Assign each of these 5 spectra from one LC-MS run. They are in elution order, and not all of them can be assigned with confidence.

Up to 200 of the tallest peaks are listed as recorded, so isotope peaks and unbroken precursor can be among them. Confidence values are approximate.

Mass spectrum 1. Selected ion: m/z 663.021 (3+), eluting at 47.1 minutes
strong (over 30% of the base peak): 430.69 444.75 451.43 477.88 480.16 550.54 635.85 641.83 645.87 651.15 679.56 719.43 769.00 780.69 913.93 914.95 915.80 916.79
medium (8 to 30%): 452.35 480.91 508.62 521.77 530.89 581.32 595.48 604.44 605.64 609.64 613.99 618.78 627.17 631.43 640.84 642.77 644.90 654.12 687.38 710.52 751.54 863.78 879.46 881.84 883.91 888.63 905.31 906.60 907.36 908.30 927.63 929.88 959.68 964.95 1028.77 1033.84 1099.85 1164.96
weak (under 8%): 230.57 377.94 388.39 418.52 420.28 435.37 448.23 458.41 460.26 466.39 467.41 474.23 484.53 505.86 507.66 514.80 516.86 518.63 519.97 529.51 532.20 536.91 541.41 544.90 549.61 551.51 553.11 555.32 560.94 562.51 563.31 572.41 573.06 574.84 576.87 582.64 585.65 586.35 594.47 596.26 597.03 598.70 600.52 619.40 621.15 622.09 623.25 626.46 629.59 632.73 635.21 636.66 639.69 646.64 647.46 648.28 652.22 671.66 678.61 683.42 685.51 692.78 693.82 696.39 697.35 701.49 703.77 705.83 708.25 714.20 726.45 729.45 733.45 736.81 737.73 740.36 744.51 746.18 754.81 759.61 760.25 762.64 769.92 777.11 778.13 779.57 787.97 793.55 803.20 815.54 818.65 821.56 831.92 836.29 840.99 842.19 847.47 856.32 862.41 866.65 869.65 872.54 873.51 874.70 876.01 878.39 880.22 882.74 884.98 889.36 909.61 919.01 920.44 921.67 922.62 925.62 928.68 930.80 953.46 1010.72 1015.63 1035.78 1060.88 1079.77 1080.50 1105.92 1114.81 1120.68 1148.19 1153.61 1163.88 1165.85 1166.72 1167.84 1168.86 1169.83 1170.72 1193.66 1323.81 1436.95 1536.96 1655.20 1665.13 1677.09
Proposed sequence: [TMTpro]-LW[Dioxidation]DHATM[Oxidation]TEVK[TMTpro]
Match confidence: 0.85
Calculated mass: 1986.0378 Da
Intensity explained: 32%
Peaks accounted for: 444.75 -> b4²⁺; 451.43 -> y1; 452.35 -> y1 isotope; 480.16 -> b5²⁺; 530.89 -> b6²⁺; 550.54 -> y2; 551.51 -> y2 isotope; 595.48 -> b7-H2O²⁺; 604.44 -> b7²⁺; 618.78 -> y8²⁺; 645.87 -> b8-H2O²⁺; 679.56 -> y3; 710.52 -> b9-H2O²⁺; 719.43 -> b9²⁺; 751.54 -> b3; 769.00 -> b10²⁺; 780.69 -> y4; 888.63 -> b4; 927.63 -> y5; 928.68 -> y5 isotope; 959.68 -> b5; 1028.77 -> y6; 1099.85 -> y7

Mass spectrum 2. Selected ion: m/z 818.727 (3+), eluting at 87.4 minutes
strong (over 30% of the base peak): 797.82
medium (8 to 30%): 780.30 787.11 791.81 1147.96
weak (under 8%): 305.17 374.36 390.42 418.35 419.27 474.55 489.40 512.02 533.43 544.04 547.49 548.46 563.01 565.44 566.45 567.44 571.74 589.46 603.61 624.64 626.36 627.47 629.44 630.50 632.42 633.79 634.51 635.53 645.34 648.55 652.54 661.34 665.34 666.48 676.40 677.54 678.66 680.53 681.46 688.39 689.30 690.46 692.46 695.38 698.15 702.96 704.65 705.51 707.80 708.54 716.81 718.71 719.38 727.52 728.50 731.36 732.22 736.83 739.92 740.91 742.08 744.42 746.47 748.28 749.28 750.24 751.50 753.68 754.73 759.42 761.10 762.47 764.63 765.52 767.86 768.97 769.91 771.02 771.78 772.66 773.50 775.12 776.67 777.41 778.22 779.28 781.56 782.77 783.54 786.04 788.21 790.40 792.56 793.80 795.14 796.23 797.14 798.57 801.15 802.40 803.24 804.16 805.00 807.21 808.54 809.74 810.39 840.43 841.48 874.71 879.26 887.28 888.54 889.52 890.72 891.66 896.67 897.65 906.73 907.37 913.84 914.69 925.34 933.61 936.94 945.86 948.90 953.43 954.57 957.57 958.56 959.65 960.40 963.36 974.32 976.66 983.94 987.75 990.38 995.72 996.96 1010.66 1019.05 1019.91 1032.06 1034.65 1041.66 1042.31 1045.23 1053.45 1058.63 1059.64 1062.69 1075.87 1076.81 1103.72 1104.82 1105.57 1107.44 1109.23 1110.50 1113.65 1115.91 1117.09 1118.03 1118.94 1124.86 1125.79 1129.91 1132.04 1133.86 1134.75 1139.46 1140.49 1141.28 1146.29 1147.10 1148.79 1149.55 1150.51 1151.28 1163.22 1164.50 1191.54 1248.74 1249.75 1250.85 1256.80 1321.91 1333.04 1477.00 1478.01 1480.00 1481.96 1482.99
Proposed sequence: [TMTpro]-IMQVN[Deamidated]GWDM[Oxidation]TMVTHDQAR
Match confidence: 0.25
Competing matches: [TMTpro]-IMQVNGWDM[Oxidation]TMVTHDQAR via the M+1 peak 0.20; [TMTpro]-LSEFDVEM[Oxidation]SMREDVYQR 0.10
Peaks accounted for, taking the likeliest candidate: 418.35 -> b1; 419.27 -> b1 isotope; 626.36 -> y5; 627.47 -> y5 isotope; 727.52 -> y6; 728.50 -> y6 isotope; 773.50 -> y13-H2O²⁺

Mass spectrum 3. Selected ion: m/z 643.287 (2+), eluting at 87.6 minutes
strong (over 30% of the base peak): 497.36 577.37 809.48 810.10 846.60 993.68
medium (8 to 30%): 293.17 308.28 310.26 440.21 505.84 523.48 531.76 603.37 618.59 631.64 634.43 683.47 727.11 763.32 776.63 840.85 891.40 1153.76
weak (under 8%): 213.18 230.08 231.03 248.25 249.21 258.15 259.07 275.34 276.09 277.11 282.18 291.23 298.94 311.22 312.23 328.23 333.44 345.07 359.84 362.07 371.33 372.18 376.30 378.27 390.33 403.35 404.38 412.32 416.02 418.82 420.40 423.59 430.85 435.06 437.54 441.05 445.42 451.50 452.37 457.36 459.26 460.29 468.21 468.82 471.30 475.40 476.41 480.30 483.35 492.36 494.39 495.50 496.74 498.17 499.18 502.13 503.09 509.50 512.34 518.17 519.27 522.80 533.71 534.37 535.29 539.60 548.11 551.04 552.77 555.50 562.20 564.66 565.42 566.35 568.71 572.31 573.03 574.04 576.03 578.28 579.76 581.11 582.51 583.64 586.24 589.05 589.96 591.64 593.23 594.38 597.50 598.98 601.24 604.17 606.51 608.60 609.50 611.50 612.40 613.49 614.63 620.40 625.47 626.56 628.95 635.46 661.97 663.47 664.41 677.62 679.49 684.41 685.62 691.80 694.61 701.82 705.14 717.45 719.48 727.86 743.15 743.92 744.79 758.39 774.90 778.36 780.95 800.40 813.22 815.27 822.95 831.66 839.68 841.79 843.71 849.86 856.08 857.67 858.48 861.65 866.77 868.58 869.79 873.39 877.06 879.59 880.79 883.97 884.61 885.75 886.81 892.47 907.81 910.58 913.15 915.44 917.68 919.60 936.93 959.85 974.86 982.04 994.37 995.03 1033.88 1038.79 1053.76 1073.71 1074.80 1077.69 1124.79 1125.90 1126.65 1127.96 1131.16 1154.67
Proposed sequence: [TMTpro]-AFC[Carbamidomethyl]YFC[Carbamidomethyl]N
Match confidence: 0.99
Calculated mass: 1284.5592 Da
Intensity explained: 31%
Peaks accounted for: 293.17 -> y2; 376.30 -> b1; 440.21 -> y3; 441.05 -> y3 isotope; 495.50 -> a2; 523.48 -> b2; 603.37 -> y4; 604.17 -> y4 isotope; 634.43 -> precursor-H2O²⁺; 683.47 -> b3; 684.41 -> b3 isotope; 763.32 -> y5; 846.60 -> b4; 910.58 -> y6; 993.68 -> b5; 1153.76 -> b6; 1154.67 -> b6 isotope

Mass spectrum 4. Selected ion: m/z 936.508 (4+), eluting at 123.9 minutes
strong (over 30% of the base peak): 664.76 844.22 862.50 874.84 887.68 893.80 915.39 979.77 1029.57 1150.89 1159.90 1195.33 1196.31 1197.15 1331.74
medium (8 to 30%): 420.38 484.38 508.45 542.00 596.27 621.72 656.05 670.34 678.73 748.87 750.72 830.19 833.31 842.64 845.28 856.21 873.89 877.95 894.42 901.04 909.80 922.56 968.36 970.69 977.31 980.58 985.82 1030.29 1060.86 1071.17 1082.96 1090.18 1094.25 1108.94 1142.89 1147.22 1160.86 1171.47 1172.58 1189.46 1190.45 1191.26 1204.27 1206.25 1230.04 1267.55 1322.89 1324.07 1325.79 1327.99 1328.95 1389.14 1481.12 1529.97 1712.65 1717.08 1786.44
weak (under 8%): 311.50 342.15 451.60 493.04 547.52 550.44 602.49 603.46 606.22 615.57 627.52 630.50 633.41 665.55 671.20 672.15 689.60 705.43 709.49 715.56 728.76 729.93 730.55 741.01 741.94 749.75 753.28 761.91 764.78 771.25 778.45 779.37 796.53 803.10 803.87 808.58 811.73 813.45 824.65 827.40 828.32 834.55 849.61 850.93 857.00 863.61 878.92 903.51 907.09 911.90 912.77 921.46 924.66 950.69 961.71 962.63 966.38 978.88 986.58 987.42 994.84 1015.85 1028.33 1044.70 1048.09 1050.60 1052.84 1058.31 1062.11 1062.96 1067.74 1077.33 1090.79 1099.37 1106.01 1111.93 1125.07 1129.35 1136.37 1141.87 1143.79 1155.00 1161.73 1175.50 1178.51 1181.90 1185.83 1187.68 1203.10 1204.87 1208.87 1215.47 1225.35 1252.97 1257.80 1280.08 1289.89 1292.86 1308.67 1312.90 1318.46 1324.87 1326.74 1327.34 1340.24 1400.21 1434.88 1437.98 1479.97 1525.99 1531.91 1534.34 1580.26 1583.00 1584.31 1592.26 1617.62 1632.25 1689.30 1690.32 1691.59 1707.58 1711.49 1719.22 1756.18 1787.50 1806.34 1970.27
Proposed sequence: [TMTpro]-DK[TMTpro]DDQEW[Dioxidation]ESPSPPK[TMTpro]PTVFISGVIAR
Match confidence: 0.85
Calculated mass: 3742.0035 Da
Intensity explained: 28%
Peaks accounted for: 420.38 -> b1; 484.38 -> b3²⁺; 542.00 -> b4²⁺; 596.27 -> y14³⁺; 602.49 -> y6; 670.34 -> b6²⁺; 715.56 -> y7; 844.22 -> b8²⁺; 862.50 -> y8; 863.61 -> y8 isotope; 887.68 -> b9²⁺; 893.80 -> y14²⁺; 961.71 -> y9; 962.63 -> y9 isotope; 979.77 -> b11²⁺; 985.82 -> y16²⁺; 1029.57 -> y17²⁺; 1108.94 -> y24³⁺; 1159.90 -> y11; 1160.86 -> y11 isotope; 1267.55 -> y20²⁺; 1389.14 -> y22²⁺; 1970.27 -> y16

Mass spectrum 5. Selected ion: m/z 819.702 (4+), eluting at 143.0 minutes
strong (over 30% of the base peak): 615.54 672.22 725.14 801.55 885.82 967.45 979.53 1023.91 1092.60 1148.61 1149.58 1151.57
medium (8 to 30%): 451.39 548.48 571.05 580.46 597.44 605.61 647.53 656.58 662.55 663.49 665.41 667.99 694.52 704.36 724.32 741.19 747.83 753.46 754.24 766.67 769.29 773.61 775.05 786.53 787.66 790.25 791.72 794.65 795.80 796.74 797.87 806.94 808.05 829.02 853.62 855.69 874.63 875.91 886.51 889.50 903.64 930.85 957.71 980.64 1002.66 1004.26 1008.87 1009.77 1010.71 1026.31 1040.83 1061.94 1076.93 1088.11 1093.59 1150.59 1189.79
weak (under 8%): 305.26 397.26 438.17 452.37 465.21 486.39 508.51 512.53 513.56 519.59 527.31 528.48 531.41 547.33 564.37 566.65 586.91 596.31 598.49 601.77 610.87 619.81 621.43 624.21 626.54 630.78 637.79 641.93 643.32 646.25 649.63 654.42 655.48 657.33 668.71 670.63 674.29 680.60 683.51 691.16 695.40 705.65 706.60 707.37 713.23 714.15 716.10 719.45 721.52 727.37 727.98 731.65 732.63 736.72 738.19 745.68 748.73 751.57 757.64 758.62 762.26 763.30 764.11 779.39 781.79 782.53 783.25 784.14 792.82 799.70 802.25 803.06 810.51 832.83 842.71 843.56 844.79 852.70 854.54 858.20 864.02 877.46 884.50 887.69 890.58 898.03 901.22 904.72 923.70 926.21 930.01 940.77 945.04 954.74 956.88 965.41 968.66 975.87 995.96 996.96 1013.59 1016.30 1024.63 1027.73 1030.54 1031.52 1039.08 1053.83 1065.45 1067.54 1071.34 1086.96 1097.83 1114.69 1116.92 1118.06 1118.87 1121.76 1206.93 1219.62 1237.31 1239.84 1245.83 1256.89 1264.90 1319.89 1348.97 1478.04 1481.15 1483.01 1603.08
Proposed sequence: [TMTpro]-FQNVADLHLYLYSAK[TMTpro]AQVSGQSAR via the M+1 peak
Match confidence: 0.98
Calculated mass: 3273.7755 Da
Intensity explained: 30%
Peaks accounted for: 580.46 -> b2; 615.54 -> b8²⁺; 672.22 -> b9²⁺; 694.52 -> b3; 695.40 -> b3 isotope; 704.36 -> y7; 747.83 -> y12²⁺; 753.46 -> b10²⁺; 791.72 -> b15³⁺; 829.02 -> y13²⁺; 885.82 -> y14²⁺; 886.51 -> y9-NH3; 903.64 -> y9; 904.72 -> y9 isotope; 967.45 -> y15²⁺; 979.53 -> b6; 980.64 -> b6 isotope; 1023.91 -> y16²⁺; 1092.60 -> b7; 1093.59 -> b7 isotope; 1148.61 -> y18²⁺

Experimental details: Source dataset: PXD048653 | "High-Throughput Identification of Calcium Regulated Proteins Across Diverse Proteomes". The biological source of the sample is Homo sapiens. Protease: trypsin. Instrument used: Orbitrap Eclipse. Fragmentation used: CID. Fragments were measured at unit resolution, so match them within 0.5 m/z.